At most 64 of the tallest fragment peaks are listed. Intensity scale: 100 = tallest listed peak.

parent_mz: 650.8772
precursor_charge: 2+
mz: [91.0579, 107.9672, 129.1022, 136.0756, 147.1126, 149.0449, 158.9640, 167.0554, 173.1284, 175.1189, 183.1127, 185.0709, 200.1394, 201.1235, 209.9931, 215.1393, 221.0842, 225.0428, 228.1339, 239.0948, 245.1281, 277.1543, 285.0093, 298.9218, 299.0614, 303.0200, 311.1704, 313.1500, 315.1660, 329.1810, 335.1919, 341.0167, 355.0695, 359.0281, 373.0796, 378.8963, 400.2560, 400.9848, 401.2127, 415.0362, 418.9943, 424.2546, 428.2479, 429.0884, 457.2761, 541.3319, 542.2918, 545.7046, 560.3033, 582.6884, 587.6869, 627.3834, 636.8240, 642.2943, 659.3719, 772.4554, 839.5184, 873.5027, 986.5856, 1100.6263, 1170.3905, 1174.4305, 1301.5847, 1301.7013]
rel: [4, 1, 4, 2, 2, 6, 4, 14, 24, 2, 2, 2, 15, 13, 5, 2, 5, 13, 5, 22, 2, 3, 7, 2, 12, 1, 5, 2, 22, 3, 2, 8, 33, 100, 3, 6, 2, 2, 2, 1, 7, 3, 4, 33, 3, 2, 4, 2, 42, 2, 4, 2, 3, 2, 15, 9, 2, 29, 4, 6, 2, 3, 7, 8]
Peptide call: TVNITIVPGASTK - 99%
PTMs: none
Molecular formula: C57H101N15O19
Calculated monoisotopic mass: 1299.7398 Da
Share of listed intensity explained: 34%
Bonds covered: 8 of 12
Species: Nitrososphaera viennensis
Peptide ends: one end was not made by the enzyme
Residues whose order the peaks leave open: T1-V2, P8-A10, S11-T12
Identified fragments: 560.3033 y6; 873.5027 y9; 173.1284 a2; 315.1660 b3; 659.3719 y7; 201.1235 b2; 772.4554 y8; 1100.6263 y11; 311.1704 internal NIT-H2O; 542.2918 y6-H2O; 129.1022 y1-H2O; 986.5856 y10; 428.2479 b4; 329.1810 internal NIT; 147.1126 y1; 400.2560 a4; 335.1919 y3; 183.1127 b2-H2O; 313.1500 internal PGAS

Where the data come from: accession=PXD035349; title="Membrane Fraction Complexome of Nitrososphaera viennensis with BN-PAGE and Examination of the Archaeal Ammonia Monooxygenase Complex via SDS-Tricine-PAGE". The sample derives from Nitrososphaera viennensis EN76. The study characterises the membrane protein complexes of the ammonia-oxidizing archaeon Nitrososphaera viennensis to determine the subunit composition of the ammonia monooxygenase (AMO) complex. Membrane proteins from bioreactor-grown cells were separated by blue native PAGE, and gel bands were analysed by proteomics. The main AMO band was further resolved by SDS-Tricine-PAGE, and an AmoC band was digested with trypsin, chymotrypsin or GluC to distinguish AmoC homologs. The sample: strain: EN76; material: membrane fraction; medium: freshwater medium with ammonium chloride and pyruvate; setting: continuous bioreactor culture; extract: n-dodecyl-beta-D-maltoside solubilised membrane proteins, gel bands. Digestion protease: trypsin. Instrument of acquisition: Q Exactive HF. Fragment peaks have been charge-reduced to 1+ wherever their charge could be determined.